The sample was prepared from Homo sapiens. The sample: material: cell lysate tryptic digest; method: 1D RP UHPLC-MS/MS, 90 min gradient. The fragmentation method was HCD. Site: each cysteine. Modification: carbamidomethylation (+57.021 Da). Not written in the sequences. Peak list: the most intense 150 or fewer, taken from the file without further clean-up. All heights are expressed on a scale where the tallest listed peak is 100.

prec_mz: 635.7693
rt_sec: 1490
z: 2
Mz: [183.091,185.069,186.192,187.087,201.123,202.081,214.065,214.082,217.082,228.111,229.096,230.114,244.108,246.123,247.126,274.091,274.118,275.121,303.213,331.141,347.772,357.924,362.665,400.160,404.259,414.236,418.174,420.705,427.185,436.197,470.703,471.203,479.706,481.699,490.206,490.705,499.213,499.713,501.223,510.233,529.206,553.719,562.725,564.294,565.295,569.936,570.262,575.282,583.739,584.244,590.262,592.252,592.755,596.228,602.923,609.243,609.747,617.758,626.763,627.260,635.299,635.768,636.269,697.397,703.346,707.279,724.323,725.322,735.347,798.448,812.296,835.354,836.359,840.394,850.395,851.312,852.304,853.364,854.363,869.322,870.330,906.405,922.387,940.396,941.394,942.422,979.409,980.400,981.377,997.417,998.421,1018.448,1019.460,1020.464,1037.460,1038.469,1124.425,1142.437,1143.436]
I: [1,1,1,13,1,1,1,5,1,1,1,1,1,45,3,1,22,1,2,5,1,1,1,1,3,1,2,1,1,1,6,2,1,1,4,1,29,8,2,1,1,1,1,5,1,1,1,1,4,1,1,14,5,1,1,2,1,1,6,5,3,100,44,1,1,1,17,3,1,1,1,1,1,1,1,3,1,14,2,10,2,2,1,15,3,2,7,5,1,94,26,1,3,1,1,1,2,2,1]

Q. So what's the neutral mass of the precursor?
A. The expression (m/z − 1.00728) × 2 evaluates to 1269.524 Da.

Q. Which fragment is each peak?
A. y2 +RK 303.213, y3 +T 404.259, y4 +C 564.294, y5 +C 724.323, y5(2+) 362.665, y6 +E 853.364, y6(2+) 427.185, y7 +S 940.396, y7(2+) 470.703, y8 +G 997.417, y8(2+) 499.213, y9(2+) +W 592.252, b2 +SW 274.118, b3 +G 331.141, b4 +S 418.174, b9 1124.425, y6-H2O 835.354, y7-H2O 922.387, y8-H2O 979.409, y8-NH3 980.400, y8-H2O(2+) 490.206, y9-NH3(2+) 583.739, b4-H2O 400.160, b5-H2O 529.206, a2 246.123, precursor-H2O(2+) 626.763, precursor(2+) 635.768, int. SE 217.082, int. WG 244.108, a2 13C 247.126, b2 13C 275.121, y7(2+) 13C 471.203, y8-H2O(2+) 13C 490.705, y8(2+) 13C 499.713, y4 13C 565.295, y9-NH3(2+) 13C 584.244, y9(2+) 13C 592.755, precursor-H2O(2+) 13C 627.260, precursor(2+) 13C 636.269, y5 13C 725.322, y6 13C 854.363, y7 13C 941.394, y8 13C 998.421

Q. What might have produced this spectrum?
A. SWGSECCTRK 0.99

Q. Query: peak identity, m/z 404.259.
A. The m/z 404.259 peak is y3, meaning the last 3 residues (TRK), charge 1+.

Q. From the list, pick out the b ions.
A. b2, b3, b4 and b9.

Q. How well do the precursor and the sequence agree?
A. Theoretical m/z 635.7688; mass error +0.8 ppm.